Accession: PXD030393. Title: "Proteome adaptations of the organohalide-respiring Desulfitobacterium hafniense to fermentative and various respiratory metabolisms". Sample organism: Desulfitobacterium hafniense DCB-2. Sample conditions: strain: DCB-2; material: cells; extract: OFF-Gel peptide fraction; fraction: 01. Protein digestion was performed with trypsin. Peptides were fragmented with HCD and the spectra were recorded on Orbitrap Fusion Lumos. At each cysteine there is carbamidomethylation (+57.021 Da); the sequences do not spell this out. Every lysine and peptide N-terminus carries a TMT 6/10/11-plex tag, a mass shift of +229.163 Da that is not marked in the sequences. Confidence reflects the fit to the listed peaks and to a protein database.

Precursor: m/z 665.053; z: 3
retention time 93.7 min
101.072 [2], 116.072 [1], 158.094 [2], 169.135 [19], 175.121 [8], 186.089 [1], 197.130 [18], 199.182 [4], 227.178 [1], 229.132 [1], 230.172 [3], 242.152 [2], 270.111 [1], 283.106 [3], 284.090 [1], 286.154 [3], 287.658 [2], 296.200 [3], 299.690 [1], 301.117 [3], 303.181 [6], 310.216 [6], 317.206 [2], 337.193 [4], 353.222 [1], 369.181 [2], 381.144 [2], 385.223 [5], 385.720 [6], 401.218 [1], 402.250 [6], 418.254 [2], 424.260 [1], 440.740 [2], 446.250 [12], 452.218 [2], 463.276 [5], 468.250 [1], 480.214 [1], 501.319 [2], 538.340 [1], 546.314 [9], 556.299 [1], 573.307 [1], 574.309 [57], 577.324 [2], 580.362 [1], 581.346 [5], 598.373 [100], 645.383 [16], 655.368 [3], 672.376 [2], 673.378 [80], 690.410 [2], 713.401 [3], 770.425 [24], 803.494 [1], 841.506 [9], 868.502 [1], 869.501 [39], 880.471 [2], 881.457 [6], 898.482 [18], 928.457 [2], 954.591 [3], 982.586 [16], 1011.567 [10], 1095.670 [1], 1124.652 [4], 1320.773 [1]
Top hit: SEQVPVLIQGDPVVGAR 99%
Elemental formula: C85[13C]4H150N23[15N]O27; Calculated mass: 1992.1207 Da; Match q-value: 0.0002; Protein: Diaminopimelate epimerase (dapF, B8FSD4); Organism: Desulfitobacterium hafniense; Measured neutral mass: 1992.137 Da
Matched peaks:
* 175.12 = y1
* 303.18 = y3
* 402.25 = y4
* 501.32 = y5
* 598.37 = y6
* 299.69 = y6^2+
* 713.40 = y7
* 898.48 = y9
* 1011.57 = y10
* 1124.65 = y11
* 1320.77 = y13
* 317.21 = b1
* 446.25 = b2
* 574.31 = b3
* 673.38 = b4
* 770.43 = b5
* 869.50 = b6
* 982.59 = b7
* 1095.67 = b8
* 158.09 = y1-17
* 229.13 = y2-17
* 286.15 = y3-17
* 385.22 = y4-17
* 581.35 = y6-17
* 880.47 = y9-18
* 881.46 = y9-17
* 440.74 = y9-18^2+
* 556.30 = b3-18
* 655.37 = b4-18
* 418.25 = a2
* 546.31 = a3
* 645.38 = a4
* 841.51 = a6
* 954.59 = a7
* 169.14 = internal VP-28
* 186.09 = internal QG
* 197.13 = internal VP
* 199.18 = internal LI-28
* 227.18 = internal LI
* 242.15 = internal IQ
* 270.11 = internal GDP
* 296.20 = internal VPV
* 301.12 = internal QGD
* 310.22 = internal PVL
* 353.22 = internal PVVG
* 369.18 = internal GDPV
* 424.26 = internal QVPV
* 101.07 = immonium Q
* 230.17 = whole tag